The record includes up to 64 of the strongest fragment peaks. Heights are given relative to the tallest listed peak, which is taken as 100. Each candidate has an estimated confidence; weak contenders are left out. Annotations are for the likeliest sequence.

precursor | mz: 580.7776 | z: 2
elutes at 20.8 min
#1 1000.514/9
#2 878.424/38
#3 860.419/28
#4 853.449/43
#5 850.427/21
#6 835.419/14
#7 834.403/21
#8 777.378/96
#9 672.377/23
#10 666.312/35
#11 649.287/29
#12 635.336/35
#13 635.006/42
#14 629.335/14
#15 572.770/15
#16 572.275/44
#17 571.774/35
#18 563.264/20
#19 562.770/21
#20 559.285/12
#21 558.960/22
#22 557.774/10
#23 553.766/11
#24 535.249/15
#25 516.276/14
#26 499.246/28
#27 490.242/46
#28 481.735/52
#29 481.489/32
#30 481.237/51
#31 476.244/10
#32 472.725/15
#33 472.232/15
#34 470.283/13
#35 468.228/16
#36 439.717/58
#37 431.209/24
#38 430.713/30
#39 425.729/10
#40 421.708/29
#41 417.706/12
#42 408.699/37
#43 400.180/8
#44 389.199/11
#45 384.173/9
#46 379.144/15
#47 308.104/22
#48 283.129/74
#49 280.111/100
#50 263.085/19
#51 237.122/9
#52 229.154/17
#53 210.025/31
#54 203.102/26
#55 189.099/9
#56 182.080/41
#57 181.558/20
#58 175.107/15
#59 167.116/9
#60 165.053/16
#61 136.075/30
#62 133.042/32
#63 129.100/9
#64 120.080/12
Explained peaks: 182.080 = y1+; 283.129 = y2+; 384.173 = y3+; 853.449 = y7+; 1000.514 = y8+; 308.104 = b2+; 379.144 = b3+; 535.249 = b4+; 649.287 = b5+; 777.378 = b6+; 389.199 = b6++; 878.424 = b7+; 439.717 = b7++; 490.242 = b8++; 860.419 = b7-H2O+; 430.713 = b7-H2O++; 431.209 = b7-NH3++; 481.237 = b8-H2O++; 481.735 = b8-NH3++; 133.042 = a1+; 280.111 = a2+; 850.427 = a7+; 571.774 = precursor-H2O++; 175.107 = int TT-CO; 203.102 = int TT; 470.283 = int ARNK; 120.080 = immonium F; 136.075 = immonium Y; 572.275 = precursor-H2O++ isotope
Candidate peptides:
#1 C[Carbamidomethyl]FARNKTTY: 99%
PTMs: carbamidomethylation on C1
Monoisotopic mass: 1159.5444 Da
Share of listed intensity explained: 61%
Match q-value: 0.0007
Observed mass: 1159.541 Da
Order taken from the database: none

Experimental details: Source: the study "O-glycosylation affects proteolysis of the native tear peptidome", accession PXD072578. Material from Homo sapiens was analysed. The sample: material: tear fluid; extract: endogenous peptides (10 kDa filtrate). Enzyme field: none; sample not digested. Instrument = Orbitrap Eclipse; fragmentation = HCD.